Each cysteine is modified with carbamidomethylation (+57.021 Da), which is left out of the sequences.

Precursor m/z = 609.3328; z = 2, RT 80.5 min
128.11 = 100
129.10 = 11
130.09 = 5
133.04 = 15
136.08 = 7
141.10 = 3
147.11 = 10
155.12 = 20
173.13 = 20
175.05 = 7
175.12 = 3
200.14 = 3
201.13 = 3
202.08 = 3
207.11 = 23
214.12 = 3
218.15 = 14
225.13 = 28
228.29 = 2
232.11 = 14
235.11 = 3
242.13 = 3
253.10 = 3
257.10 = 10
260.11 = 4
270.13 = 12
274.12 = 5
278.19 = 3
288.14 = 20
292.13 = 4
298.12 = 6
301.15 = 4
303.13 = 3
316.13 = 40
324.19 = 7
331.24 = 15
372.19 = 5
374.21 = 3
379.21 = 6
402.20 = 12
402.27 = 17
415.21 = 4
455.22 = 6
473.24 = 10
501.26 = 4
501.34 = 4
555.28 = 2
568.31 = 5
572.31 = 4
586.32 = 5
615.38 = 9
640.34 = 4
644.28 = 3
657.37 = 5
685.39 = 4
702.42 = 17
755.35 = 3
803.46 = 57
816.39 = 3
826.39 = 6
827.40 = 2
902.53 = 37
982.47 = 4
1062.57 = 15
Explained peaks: y1 = 147.11, y2 = 218.15, y3 = 331.24, y4 = 402.27, y5 = 501.34, y6 = 615.38, y7 = 702.42, y8 = 803.46, y9 = 902.53, y10 = 1062.57, b2 = 316.13, b3 = 415.21, b7 = 816.39, y1-H2O = 129.10, y1-NH3 = 130.09, y2-H2O = 200.14, y2-NH3 = 201.13, y7-NH3 = 685.39, b2-H2O = 298.12, a1 = 128.11, a2 = 288.14, int(SN) = 202.08, int(NV) = 214.12, int(CV-CO) = 232.11, int(CV) = 260.11, int(SNV) = 301.15, int(TSN) = 303.13, int(SNVA) = 372.19, int(VTSN) = 402.20, C(cam) immonium = 133.04
ID: (ac)-LCVTSNVALAK
ID confidence: 0.85
PTMs: acetylation on the N-terminus | Formula: C52H92N14O17S | Calculated mass: 1216.6486 Da | Precursor mass error: +2.0 ppm | Share of listed intensity explained: 66% | Cleavages seen: 10 of 10 | Protein match: Transferrin (692564, O97158) | Residues: 373-383 | Measured neutral mass: 1216.651 Da

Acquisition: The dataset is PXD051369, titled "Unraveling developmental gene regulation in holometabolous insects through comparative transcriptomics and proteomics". The sample comes from Bombyx mori. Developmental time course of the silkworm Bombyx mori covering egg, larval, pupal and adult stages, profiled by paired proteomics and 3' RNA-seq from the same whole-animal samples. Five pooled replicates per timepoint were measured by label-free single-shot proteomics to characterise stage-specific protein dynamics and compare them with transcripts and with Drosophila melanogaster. Recorded for this sample: material: whole animal; time: pupa, day 3 post-pupation; stage: pupa. Protease used: trypsin. The peptide ions were fragmented by HCD; the mass spectrometer was Orbitrap Exploris 480.